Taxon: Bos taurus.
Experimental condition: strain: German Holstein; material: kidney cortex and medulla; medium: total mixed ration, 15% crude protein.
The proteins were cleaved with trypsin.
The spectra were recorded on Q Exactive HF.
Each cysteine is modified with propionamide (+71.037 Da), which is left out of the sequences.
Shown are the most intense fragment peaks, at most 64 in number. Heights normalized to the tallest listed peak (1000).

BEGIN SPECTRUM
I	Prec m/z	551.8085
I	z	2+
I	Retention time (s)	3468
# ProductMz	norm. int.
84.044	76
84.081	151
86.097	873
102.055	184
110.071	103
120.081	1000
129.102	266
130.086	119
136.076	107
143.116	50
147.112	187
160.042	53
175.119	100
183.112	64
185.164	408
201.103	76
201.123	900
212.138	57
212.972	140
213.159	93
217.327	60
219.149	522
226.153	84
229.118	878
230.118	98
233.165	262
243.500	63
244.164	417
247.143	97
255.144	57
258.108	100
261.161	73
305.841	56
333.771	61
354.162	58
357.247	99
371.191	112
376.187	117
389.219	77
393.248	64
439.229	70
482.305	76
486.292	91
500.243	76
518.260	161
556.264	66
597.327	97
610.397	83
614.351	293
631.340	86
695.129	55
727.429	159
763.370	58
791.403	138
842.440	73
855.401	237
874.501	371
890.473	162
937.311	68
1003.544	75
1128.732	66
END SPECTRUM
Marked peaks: 147.112 [y1], 244.164 [y2], 357.247 [y3], 486.292 [y4], 614.351 [y5], 727.429 [y6], 874.501 [y7], 1003.544 [y8], 229.118 [b2], 376.187 [b3], 129.102 [y1-H2O], 130.086 [y1-NH3], 226.153 [y2-H2O], 597.327 [y5-NH3], 201.123 [a2], 233.165 [int(FI-CO)], 258.108 [int(QE)], 261.161 [int(FI)], 371.191 [int(IQE)], 389.219 [int(FIQ)], 518.260 [int(EFIQ)], 84.044 [immonium E-H2O], 84.081 [immonium K-NH3], 86.097 [immonium L/I], 102.055 [immonium E], 120.081 [immonium F]
Best match: VEFIQELPK
Probability correct: 0.99
Chemical formula: C52H83N11O15
Error: -4.1 ppm
Backbone bonds with an ion: 8 of 8
Protein match: medium-chain acyl-CoA ligase (ACSM3, F1MES1)
Organism: Bos taurus
Observed mass: 1101.602 Da
Order not shown by the fragments: none